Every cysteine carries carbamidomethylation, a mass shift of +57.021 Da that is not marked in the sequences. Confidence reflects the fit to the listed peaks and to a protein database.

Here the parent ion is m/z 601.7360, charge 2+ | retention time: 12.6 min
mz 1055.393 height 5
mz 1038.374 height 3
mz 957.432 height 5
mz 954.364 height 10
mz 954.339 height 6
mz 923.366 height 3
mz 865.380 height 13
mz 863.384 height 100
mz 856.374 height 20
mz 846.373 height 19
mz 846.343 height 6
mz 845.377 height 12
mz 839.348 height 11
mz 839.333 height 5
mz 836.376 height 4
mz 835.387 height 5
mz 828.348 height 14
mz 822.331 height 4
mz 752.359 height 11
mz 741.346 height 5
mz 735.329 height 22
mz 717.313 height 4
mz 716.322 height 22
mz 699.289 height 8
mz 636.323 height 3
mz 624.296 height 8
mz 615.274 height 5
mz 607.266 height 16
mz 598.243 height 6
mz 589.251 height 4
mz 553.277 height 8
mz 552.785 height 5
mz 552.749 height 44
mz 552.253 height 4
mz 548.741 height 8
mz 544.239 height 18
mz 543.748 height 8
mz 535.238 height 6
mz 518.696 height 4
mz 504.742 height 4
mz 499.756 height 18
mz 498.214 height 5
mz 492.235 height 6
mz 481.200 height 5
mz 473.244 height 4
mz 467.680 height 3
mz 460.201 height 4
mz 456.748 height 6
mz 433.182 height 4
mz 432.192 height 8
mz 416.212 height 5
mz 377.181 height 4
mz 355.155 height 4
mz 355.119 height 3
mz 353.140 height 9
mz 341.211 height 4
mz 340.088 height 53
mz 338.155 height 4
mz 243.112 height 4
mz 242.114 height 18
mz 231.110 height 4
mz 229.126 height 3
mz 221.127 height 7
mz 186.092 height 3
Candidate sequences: {"FTDKDQQPS[Phospho]G": 0.99}
PTMs: phosphorylation on S9; Elemental formula: C47H72N13O22P; Calculated monoisotopic mass: 1201.4652 Da; Bonds covered: 7 of 9; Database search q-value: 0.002; Source protein: THUMP domain-containing protein 1 (THUMPD1, Q9NXG2); Residues: 78-87; Species: Homo sapiens; Observed mass: 1201.457 Da; Termini: one end was not made by the enzyme
Labelled peaks:
mz 1055.393 height 5 ion y(9)+
mz 1038.374 height 3 ion y(9)-NH3+
mz 957.432 height 5 ion y(9)-H3PO4+
mz 954.364 height 10 ion y(8)+
mz 954.339 height 6 ion n/a
mz 923.366 height 3 ion n/a
mz 865.380 height 13 ion n/a
mz 863.384 height 100 ion b(7)+
mz 856.374 height 20 ion y(8)-H3PO4+
mz 846.373 height 19 ion b(7)-NH3+
mz 846.343 height 6 ion n/a
mz 845.377 height 12 ion b(7)-H2O+
mz 839.348 height 11 ion n/a
mz 839.333 height 5 ion y(7)+
mz 836.376 height 4 ion n/a
mz 835.387 height 5 ion a(7)+
mz 828.348 height 14 ion n/a
mz 822.331 height 4 ion n/a
mz 752.359 height 11 ion n/a
mz 741.346 height 5 ion y(7)-H3PO4+
mz 735.329 height 22 ion b(6)+
mz 717.313 height 4 ion b(6)-H2O+
mz 716.322 height 22 ion n/a
mz 699.289 height 8 ion n/a
mz 636.323 height 3 ion n/a
mz 624.296 height 8 ion n/a
mz 615.274 height 5 ion n/a
mz 607.266 height 16 ion b(5)+
mz 598.243 height 6 ion n/a
mz 589.251 height 4 ion b(5)-H2O+
mz 553.277 height 8 ion n/a
mz 552.785 height 5 ion n/a
mz 552.749 height 44 ion prec-H3PO4++
mz 552.253 height 4 ion n/a
mz 548.741 height 8 ion n/a
mz 544.239 height 18 ion n/a
mz 543.748 height 8 ion n/a
mz 535.238 height 6 ion n/a
mz 518.696 height 4 ion n/a
mz 504.742 height 4 ion n/a
mz 499.756 height 18 ion n/a
mz 498.214 height 5 ion n/a
mz 492.235 height 6 ion b(4)+
mz 481.200 height 5 ion n/a
mz 473.244 height 4 ion n/a
mz 467.680 height 3 ion n/a
mz 460.201 height 4 ion internal TDKD
mz 456.748 height 6 ion n/a
mz 433.182 height 4 ion n/a
mz 432.192 height 8 ion b(7)++
mz 416.212 height 5 ion n/a
mz 377.181 height 4 ion n/a
mz 355.155 height 4 ion n/a
mz 355.119 height 3 ion n/a
mz 353.140 height 9 ion n/a
mz 341.211 height 4 ion n/a
mz 340.088 height 53 ion y(3)+
mz 338.155 height 4 ion n/a
mz 243.112 height 4 ion n/a
mz 242.114 height 18 ion y(3)-H3PO4+
mz 231.110 height 4 ion b(2)-H2O+
mz 229.126 height 3 ion n/a
mz 221.127 height 7 ion a(2)+
mz 186.092 height 3 ion n/a

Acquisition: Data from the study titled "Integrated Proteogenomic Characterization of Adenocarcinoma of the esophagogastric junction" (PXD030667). Sample organism: Homo sapiens. Proteolysis: trypsin. Instrument | autoflex.